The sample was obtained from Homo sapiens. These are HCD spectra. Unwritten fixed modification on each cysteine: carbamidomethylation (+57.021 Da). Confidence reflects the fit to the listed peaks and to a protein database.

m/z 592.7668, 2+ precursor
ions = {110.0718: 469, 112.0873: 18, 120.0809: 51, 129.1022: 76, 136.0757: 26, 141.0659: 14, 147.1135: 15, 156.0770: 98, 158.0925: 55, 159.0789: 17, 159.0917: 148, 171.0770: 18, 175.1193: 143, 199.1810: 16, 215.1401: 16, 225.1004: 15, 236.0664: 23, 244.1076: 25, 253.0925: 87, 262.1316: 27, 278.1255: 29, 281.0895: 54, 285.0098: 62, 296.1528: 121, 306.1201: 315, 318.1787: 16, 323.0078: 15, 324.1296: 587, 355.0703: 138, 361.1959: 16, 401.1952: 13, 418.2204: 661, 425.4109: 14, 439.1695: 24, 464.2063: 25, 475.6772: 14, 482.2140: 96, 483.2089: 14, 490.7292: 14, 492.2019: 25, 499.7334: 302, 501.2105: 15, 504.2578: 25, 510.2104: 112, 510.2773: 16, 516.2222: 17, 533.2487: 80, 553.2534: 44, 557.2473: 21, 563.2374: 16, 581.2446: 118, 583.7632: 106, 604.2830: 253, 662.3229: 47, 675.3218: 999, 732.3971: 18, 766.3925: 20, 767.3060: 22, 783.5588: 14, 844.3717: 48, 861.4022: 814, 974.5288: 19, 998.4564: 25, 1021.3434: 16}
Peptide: ADHWAADGWR [99%]
Modified residues: none
Explained intensity: 84%
Stretches of unproven order: none
Peak assignments: 110.0718 Imm-H, 112.0873 Imm-R-17, 158.0925 y1-17, 159.0789 a2, 159.0917 Imm-W, 175.1193 y1, 225.1004 internal DH-28, 244.1076 internal GW, 253.0925 internal DH, 306.1201 b3-18, 324.1296 b3, 361.1959 y2, 401.1952 y3-17, 418.2204 y3, 439.1695 internal DHW, 482.2140 a4, 490.7292 y8-18^2, 492.2019 b4-18, 499.7334 y8^2, 510.2104 b4, 516.2222 y4-17, 533.2487 y4, 553.2534 a5, 557.2473 y9^2, 563.2374 b5-18, 581.2446 b5, 583.7632 precursor-18^2, 604.2830 y5, 675.3218 y6, 767.3060 b7, 844.3717 y7-17, 861.4022 y7, 998.4564 y8